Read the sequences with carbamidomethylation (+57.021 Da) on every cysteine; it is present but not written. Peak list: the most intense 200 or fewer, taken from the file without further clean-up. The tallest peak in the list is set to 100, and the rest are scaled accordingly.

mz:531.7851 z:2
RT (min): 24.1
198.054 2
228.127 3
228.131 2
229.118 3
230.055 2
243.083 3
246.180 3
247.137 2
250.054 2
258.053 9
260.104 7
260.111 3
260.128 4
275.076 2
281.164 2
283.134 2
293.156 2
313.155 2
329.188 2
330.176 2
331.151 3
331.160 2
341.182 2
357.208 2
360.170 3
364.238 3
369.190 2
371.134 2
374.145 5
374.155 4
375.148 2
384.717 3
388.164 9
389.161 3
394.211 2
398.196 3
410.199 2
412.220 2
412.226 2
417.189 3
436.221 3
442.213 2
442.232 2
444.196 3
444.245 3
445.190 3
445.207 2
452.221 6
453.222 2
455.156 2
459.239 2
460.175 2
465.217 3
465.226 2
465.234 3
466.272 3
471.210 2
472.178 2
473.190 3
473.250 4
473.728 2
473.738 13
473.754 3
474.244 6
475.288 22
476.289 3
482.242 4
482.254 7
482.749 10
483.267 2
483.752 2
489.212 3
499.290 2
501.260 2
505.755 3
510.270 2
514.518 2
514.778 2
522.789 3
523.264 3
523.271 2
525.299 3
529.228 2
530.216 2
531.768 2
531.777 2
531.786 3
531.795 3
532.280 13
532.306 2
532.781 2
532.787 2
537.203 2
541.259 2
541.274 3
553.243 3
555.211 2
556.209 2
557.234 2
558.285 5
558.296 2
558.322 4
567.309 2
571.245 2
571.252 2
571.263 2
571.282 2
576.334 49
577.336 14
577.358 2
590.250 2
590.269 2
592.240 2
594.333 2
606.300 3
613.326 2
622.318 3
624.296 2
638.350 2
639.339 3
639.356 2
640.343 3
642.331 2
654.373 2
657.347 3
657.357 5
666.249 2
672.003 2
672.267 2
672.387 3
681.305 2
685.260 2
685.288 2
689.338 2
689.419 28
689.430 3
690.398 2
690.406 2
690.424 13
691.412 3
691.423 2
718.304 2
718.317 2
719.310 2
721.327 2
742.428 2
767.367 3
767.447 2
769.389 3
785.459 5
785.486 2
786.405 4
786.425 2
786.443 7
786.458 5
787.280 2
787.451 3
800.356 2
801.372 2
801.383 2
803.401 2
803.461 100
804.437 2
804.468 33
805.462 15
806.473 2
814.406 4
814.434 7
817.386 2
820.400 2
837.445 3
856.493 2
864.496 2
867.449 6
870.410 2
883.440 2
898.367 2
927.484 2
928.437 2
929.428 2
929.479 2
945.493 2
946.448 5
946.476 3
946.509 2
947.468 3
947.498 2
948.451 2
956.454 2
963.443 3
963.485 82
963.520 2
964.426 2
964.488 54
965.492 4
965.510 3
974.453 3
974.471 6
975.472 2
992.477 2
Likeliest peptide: VCNLTTQVK 0.99
Mass error: +1.6 ppm | Share of listed intensity explained: 53% | Bonds covered: 7 of 8 | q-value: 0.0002 | Protein: Formate dehydrogenase subunit beta (NEF87_000179, A0ABY6HMU2) | Precursor neutral mass: 1061.556 Da | Stretches of unproven order: V8-K9
Marked peaks: y2 246.180, b2 260.104, int. TTQ 331.160, y3-NH3 357.208, b3 374.145, b3 13C 375.148, int. CNL 388.164, int. LTTQ 444.245, y8-H2O++ 473.250, y8-NH3++ 473.738, y8-H2O++ 13C 473.754, y8-NH3++ 13C 474.244, y4 475.288, y4 13C 476.289, y8++ 482.254, int. CNLT 489.212, prec-NH3++ 523.271, prec++ 531.786, y5-H2O 558.322, b5-NH3 571.263, y5 576.334, y5 13C 577.336, y6-NH3 672.387, b6 689.338, y6 689.419, y7-H2O 785.459, y7-NH3 786.443, y7-NH3 13C 787.451, b7-NH3 800.356, y7 803.461, y7 13C 804.468, b7 817.386, y8-H2O 945.493, y8-NH3 946.476, y8 963.485, y8 13C 964.488, y8 13C2 965.492

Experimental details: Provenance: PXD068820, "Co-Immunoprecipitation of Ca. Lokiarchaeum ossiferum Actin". The sample is from Candidatus Lokiarchaeum ossiferum. Sample conditions: material: formaldehyde-crosslinked cell lysate; treatment: IgG beads (control); extract: immunoprecipitation, on-bead digest. Proteins were subjected to digestion with trypsin. What were the spectra measured on? timsTOF HT.